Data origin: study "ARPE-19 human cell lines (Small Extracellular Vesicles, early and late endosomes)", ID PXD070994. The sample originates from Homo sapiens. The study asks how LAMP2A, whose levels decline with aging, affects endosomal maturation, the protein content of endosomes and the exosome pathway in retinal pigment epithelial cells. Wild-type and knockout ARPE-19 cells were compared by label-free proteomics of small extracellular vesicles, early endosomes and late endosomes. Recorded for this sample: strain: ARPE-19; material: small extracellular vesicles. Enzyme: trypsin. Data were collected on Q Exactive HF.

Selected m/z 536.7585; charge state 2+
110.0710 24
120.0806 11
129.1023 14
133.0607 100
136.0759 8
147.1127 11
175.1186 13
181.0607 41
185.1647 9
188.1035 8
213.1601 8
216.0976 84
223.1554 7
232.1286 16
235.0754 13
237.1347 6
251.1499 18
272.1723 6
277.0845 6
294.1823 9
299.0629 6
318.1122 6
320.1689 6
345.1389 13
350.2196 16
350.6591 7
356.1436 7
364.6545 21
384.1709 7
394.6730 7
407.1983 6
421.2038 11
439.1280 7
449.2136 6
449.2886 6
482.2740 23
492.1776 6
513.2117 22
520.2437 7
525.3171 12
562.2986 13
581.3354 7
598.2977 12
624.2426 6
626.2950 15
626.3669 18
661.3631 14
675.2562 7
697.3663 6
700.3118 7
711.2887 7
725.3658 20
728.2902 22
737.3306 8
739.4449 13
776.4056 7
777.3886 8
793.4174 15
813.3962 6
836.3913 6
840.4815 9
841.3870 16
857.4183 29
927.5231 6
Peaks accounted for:
imm. H 110.0710
y1 133.0607
internal-LV-CO 185.1647
a2 188.1035
internal-LV 213.1601
b2 216.0976
internal-HL-CO 223.1554
y2 232.1286
internal-VH 237.1347
internal-HL 251.1499
internal-EM[Oxidation] 277.0845
b3 345.1389
internal-VHL 350.2196
b6-NH3(2+) 356.1436
b6(2+) 364.6545
internal-M[Oxidation]VH 384.1709
b7(2+) 421.2038
internal-VHLV 449.2886
y4 482.2740
b4 492.1776
internal-EM[Oxidation]VH 513.2117
y5 581.3354
a6 700.3118
b6-NH3 711.2887
b6 728.2902
b7-CH4SO 777.3886
y7-CH4SO 793.4174
a7 813.3962
b7 841.3870
y7 857.4183
Top candidate: SQEM[Oxidation]VHLVN
Estimated confidence: confident, 99%
Modified residues: oxidation on M4
Mass error: +0.5 ppm
Intensity explained: 60%
Bonds covered: 7 of 8
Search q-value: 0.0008
Source protein: CD44 antigen (CD44, P16070)
Protein positions: 706-714
Organism: Homo sapiens
Observed mass: 1071.502 Da